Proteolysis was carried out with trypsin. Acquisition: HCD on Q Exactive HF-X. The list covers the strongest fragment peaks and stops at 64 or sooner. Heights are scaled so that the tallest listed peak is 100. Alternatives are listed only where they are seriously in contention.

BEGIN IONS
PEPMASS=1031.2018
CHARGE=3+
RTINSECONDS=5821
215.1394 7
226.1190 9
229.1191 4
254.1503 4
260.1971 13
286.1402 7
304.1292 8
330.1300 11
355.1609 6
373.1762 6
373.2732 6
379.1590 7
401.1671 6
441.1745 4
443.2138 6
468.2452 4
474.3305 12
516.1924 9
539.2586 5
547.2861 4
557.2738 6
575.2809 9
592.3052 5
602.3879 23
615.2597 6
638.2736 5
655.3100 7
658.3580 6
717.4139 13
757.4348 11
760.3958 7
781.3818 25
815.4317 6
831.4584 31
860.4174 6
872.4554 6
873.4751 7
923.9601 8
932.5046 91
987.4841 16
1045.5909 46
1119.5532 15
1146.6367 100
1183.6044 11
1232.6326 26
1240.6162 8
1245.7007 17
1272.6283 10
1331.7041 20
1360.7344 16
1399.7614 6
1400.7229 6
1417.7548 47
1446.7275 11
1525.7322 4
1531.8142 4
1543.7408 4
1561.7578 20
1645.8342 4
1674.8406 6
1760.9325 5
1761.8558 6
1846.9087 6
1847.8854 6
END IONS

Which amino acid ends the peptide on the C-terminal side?
Lysine, i.e. K.

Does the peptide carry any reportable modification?
Negative.

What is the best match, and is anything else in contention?
* SSFGPVGLDKMLVDDIGDVTITNDGATILK [almost certain]

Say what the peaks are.
215.1394 -> int TI | 229.1191 -> int LD | 254.1503 -> int GPV | 260.1971 -> y2 | 286.1402 -> int GLD | 304.1292 -> b3-18 | 330.1300 -> int VDD | 379.1590 -> b4 | 401.1671 -> int DDIG | 443.2138 -> int LVDD | 474.3305 -> y4 | 547.2861 -> a6 | 557.2738 -> b6-18 | 575.2809 -> b6 | 602.3879 -> y6 | 717.4139 -> y7 | 781.3818 -> b15(2+) | 831.4584 -> y8 | 860.4174 -> b9 | 932.5046 -> y9 | 1045.5909 -> y10 | 1119.5532 -> b11 | 1146.6367 -> y11 | 1232.6326 -> b12 | 1245.7007 -> y12 | 1331.7041 -> b13 | 1360.7344 -> y13 | 1400.7229 -> y14-17 | 1417.7548 -> y14 | 1446.7275 -> b14 | 1543.7408 -> b15-18 | 1561.7578 -> b15 | 1674.8406 -> b16